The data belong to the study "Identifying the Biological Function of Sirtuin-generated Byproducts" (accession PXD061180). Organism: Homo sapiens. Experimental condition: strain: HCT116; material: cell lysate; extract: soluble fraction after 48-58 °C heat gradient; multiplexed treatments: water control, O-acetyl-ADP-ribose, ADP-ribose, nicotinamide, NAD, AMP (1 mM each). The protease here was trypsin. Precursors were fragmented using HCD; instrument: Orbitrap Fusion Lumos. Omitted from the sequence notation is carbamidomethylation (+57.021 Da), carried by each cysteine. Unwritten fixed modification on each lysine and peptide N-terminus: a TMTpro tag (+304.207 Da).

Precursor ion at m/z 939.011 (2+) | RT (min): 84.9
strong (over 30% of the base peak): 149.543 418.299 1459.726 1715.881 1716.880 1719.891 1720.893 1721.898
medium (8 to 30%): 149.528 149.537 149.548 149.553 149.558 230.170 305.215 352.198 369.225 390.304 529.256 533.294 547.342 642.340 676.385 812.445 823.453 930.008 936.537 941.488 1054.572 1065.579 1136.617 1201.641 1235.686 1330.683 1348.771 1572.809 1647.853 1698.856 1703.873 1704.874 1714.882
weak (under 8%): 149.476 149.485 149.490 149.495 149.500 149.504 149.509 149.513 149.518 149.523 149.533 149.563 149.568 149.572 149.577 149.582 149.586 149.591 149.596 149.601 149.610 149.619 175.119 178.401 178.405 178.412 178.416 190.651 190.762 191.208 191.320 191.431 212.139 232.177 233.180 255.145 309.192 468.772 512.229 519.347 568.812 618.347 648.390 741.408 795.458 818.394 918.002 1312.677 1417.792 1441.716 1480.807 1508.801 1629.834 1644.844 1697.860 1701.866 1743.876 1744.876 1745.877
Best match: IEEFLEAVLCPPR
Reliability: almost certain, 99%
Modifications: only the fixed ones
Chemical formula: C79[13C]7H138N18[15N]2O24S
Intensity explained: 39%
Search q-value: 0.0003
Taxon: Homo sapiens
Measured neutral mass: 1876.007 Da
Order not shown by the fragments: none
Peak identities:
175.119	y1
255.145	y2-NH3
305.215	intact tag
352.198	y3-NH3
369.225	y3
390.304	a1
418.299	b1
512.229	y4-NH3
519.347	a2
529.256	y4
547.342	b2
642.340	y5
648.390	a3
676.385	b3
741.408	y6
795.458	a4
812.445	y7
823.453	b4
930.008	parent-H2O^2
936.537	b5
941.488	y8
1054.572	y9
1065.579	b6
1136.617	b7
1201.641	y10
1235.686	b8
1312.677	y11-H2O
1330.683	y11
1348.771	b9
1441.716	y12-H2O
1459.726	y12
1480.807	a10
1508.801	b10